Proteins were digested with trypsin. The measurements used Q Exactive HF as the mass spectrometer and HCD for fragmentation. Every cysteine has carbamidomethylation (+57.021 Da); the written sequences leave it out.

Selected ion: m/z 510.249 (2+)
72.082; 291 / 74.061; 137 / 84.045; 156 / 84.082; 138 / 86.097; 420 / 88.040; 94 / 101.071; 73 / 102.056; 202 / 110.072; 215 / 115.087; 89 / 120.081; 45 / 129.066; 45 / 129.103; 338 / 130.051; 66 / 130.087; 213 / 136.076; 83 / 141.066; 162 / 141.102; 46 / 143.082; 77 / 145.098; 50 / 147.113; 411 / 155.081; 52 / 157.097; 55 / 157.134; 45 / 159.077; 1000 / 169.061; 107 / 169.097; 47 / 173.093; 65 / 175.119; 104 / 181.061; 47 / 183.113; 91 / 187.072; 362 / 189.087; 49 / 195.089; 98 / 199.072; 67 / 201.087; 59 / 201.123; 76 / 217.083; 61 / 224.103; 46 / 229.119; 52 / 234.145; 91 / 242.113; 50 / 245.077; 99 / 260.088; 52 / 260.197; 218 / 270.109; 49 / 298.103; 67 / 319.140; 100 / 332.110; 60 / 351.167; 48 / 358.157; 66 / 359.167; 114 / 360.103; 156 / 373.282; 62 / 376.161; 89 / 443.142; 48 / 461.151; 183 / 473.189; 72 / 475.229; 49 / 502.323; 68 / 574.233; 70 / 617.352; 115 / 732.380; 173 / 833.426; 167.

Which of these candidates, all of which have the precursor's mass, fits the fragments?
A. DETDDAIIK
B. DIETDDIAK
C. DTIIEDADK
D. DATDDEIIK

D, sequence DATDDEIIK.

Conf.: 99%
Peaks accounted for: immonium T (74.061) | immonium E-H2O (84.045) | immonium K-NH3 (84.082) | immonium L/I (86.097) | a1 (88.040) | immonium E (102.056) | y1-H2O (129.103) | y1-NH3 (130.087) | int(AT-CO) (145.098) | y1 (147.113) | int(AT-H2O) (155.081) | a2 (159.077) | b2-H2O (169.061) | int(AT) (173.093) | b2 (187.072) | int(TD-CO) (189.087) | int(TD-H2O) (199.072) | int(TD) (217.083) | int(DE) (245.077) | y2 (260.197) | b3-H2O (270.109) | int(TDD) (332.110) | int(DDE) (360.103) | y3 (373.282) | int(TDDE) (461.151) | int(DDEI) (473.189) | y4 (502.323) | y5 (617.352) | y6 (732.380) | y7 (833.426)